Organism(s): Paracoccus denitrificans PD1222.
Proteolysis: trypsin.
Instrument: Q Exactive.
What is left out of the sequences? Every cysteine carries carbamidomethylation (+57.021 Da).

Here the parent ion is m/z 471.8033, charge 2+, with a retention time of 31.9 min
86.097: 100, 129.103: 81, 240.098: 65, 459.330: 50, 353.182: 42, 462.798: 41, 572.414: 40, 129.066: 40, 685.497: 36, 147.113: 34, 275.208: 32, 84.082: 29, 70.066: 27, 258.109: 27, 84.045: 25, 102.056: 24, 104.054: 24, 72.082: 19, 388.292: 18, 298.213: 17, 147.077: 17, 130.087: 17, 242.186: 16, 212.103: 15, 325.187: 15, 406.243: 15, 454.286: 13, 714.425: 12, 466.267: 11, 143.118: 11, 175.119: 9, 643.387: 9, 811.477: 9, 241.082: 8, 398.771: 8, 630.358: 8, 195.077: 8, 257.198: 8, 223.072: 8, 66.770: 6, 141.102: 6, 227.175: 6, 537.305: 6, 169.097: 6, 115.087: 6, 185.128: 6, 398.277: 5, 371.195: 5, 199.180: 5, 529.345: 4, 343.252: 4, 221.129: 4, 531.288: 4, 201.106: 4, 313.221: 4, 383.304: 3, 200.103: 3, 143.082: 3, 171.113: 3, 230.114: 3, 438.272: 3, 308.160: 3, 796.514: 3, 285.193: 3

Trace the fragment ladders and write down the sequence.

The precursor at m/z 471.8033, charge 2+, has a neutral mass of 941.592 Da.

We read the y series from the C-terminus, starting from water plus a proton (19.018):
y1 147.113: +128.095 = K
y2 275.208: +128.095 = K
y3 388.292: +113.084 = L/I
y4 459.330: +71.038 = A
y5 572.414: +113.084 = L/I
y6 685.497: +113.083 = L/I
Last y ion to whole peptide (MH+): 257.10 = a gap, perhaps A + W, or C(+57.02) + P, or E + Q

Beginning at a proton (1.007), read the b ions from the N-terminus:
b2 258.109: +257.102 = a gap, perhaps A + W, or C(+57.02) + P, or E + Q
b3 371.195: +113.086 = L/I

Together the steps give [257.102]LLALKK, with each open stretch written as its mass. I and L are not distinguished.

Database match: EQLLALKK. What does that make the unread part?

EQ weighs 257.101, for the gap of 257.102.
Its calculated mass is 941.591 Da, and the precursor gives 941.592.

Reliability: 99%
Peaks accounted for: [(147.11, "y_1"), (275.21, "y_2"), (388.29, "y_3"), (459.33, "y_4"), (572.41, "y_5"), (685.50, "y_6"), (343.25, "y_6²⁺"), (258.11, "b_2"), (371.20, "b_3"), (129.10, "y_1-H2O"), (130.09, "y_1-NH3"), (257.20, "y_2-H2O"), (398.77, "y_7-NH3²⁺"), (240.10, "b_2-H2O"), (241.08, "b_2-NH3"), (353.18, "b_3-H2O"), (466.27, "b_4-H2O"), (537.31, "b_5-H2O"), (102.06, "a_1"), (230.11, "a_2"), (462.80, "p-H2O²⁺"), (185.13, "internal LA"), (199.18, "internal LL-CO"), (227.18, "internal LL"), (242.19, "internal LK"), (298.21, "internal LLA"), (313.22, "internal ALK"), (84.05, "immonium E-H2O"), (84.08, "immonium K-NH3"), (86.10, "immonium L/I")]